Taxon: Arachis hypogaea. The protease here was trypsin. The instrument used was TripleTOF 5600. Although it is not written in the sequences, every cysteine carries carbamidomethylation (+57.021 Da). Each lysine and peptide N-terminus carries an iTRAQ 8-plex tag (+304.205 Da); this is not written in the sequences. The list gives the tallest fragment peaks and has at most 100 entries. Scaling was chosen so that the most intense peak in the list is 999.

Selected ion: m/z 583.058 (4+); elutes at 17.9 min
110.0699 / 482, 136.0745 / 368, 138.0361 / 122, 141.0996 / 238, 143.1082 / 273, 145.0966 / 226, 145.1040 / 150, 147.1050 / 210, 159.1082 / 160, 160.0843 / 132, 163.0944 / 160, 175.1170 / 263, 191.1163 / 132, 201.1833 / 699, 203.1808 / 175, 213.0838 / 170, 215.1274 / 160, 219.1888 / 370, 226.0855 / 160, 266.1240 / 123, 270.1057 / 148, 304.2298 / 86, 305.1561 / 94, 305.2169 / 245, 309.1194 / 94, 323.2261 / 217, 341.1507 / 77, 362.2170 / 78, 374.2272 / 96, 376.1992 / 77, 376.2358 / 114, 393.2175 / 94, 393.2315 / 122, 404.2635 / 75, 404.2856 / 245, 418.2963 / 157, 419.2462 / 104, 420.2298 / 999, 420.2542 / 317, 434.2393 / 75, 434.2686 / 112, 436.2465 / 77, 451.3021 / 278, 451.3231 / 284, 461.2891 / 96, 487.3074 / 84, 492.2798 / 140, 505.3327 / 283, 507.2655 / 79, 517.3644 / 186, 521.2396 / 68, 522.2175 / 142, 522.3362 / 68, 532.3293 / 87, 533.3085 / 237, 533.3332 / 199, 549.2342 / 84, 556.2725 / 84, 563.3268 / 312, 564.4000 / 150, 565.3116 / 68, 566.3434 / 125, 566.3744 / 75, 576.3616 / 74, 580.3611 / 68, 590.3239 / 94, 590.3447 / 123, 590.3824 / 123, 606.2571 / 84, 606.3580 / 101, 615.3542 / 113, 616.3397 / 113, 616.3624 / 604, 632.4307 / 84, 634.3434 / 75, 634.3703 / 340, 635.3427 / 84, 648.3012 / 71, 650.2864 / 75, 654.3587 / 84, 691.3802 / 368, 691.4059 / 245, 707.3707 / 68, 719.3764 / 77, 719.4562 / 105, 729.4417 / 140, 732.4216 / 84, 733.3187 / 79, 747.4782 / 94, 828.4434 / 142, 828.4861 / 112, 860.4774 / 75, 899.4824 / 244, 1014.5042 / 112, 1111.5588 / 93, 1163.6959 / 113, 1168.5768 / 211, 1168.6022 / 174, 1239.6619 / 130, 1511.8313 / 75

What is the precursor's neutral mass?
Evaluating 4 × (m/z − 1.00728) gives 2328.203 Da.

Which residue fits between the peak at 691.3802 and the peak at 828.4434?
A residue mass of 137.0589, that of histidine (H), matches the observed gap of 137.0632.

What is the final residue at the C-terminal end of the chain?
It is arginine (R).

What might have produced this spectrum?
DLTIQNTAGPDAHQAVAFR
ID confidence: almost certain, 99%
Other possibilities: none

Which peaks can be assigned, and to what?
175.12: y1; 393.22: y3; 563.33: y5; 691.38: y6; 828.44: y7; 899.48: y8; 1014.50: y9; 1111.56: y10; 556.27: y10^2+; 1168.58: y11; 420.23: b1; 634.37: b3; 305.16: y2-17; 376.20: y3-17; 616.36: b3-18; 729.44: b4-18; 505.33: a2; 270.11: GPD internal; 549.23: PDAHQ internal; 110.07: imm(H)

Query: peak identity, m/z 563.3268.
For m/z 563.3268, the assignment is y5: the last 5 residues (AVAFR), charge 1+.

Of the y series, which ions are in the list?
y1, y3, y5, y6, y7, y8, y9, y10 and y11.

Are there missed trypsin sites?
Missed cleavages: none.